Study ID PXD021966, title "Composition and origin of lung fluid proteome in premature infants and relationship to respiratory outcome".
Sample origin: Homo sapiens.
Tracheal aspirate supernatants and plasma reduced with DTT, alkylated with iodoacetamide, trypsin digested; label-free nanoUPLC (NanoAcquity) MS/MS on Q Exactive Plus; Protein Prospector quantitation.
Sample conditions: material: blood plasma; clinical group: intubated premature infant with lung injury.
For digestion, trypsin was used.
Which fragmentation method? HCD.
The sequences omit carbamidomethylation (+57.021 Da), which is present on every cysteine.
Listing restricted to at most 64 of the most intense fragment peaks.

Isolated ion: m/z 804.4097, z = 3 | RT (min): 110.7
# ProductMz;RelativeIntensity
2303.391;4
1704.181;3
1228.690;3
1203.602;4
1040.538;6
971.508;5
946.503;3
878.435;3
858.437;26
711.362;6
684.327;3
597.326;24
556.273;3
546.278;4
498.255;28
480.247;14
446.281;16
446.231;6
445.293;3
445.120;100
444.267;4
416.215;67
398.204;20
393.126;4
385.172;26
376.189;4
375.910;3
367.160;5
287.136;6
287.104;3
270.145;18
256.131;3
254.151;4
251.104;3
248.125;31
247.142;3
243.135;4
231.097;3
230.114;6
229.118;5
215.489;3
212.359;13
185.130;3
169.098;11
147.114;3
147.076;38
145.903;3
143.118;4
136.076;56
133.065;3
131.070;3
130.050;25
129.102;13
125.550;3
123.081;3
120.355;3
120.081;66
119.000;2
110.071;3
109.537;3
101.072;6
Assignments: y1 +Q 147.08; y2 +T 248.13; y4 +PA 416.22; b3 +[Delta:H(2)C(2)]-AGT 256.13; b4 +E 385.17; b5 +L 498.26; b6 +V 597.33; b7 +N 711.36; b8 +F 858.44; y1-NH3 130.05; y2-H2O 230.11; y2-NH3 231.10; y4-H2O 398.20; y7-H2O 684.33; b4-H2O 367.16; b5-H2O 480.25; b10-H2O 1040.54; b11-H2O 1203.60; int PA 169.10; int VE 229.12; int EL 243.14; int FV 247.14; int SY 251.10; int PAT 270.15; int GTQ 287.14; int FVE 376.19; imm(Q) 101.07; imm(F) 120.08; imm(Y) 136.08
Call: [Delta:H(2)C(2)]-AGTELVNFLSYFVELGTQPATQ - low